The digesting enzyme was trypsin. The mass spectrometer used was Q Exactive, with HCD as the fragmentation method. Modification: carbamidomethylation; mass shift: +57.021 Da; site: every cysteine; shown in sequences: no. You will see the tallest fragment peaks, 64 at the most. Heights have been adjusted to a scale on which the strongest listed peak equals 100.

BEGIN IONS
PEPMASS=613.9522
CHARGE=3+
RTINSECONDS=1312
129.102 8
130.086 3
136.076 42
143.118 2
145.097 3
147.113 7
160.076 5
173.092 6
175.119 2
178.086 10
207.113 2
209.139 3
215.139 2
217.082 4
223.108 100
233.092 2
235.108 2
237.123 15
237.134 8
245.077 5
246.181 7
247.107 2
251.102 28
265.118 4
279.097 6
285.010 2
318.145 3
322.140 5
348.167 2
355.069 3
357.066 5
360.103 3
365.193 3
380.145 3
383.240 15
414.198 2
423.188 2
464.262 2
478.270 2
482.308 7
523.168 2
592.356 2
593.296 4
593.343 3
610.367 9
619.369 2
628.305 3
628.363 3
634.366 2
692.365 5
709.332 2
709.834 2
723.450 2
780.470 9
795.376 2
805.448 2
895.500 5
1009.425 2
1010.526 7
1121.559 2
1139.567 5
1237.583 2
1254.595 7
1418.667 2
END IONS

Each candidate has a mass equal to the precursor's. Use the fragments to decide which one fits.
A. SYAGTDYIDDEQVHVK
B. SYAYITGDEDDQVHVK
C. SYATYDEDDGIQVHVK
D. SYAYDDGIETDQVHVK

Final answer: C, SYATYDEDDGIQVHVK. Compare the matched b and y ions: 8 for A, 8 for B, 16 for C and 8 for D.

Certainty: 0.99
What each peak is: y(1)-18 129.102; y(1)-17 130.086; Y immonium 136.076; int(AT-28) 145.097; y(1) 147.113; int(AT) 173.092; int(YA-28) 207.113; int(VH-28) 209.139; int(DE-28) 217.082; a(2) 223.108; b(2)-18 233.092; int(YA) 235.108; int(TY-28) 237.123; int(VH) 237.134; int(DE) 245.077; y(2) 246.181; int(TY-18) 247.107; b(2) 251.102; int(TY) 265.118; int(YD) 279.097; b(3) 322.140; int(DED) 360.103; int(QVH) 365.193; int(TYD) 380.145; y(3) 383.240; int(DGIQ) 414.198; b(4) 423.188; int(QVHV) 464.262; y(4) 482.308; int(YDED) 523.168; y(5)-17 593.343; y(5) 610.367; y(12)^2+ 709.332; y(12)^2+ iso1 709.834; y(6) 723.450; y(7) 780.470; y(14)^2+ 795.376; y(8) 895.500; y(9) 1010.526; y(10)-18 1121.559; y(10) 1139.567; y(11) 1254.595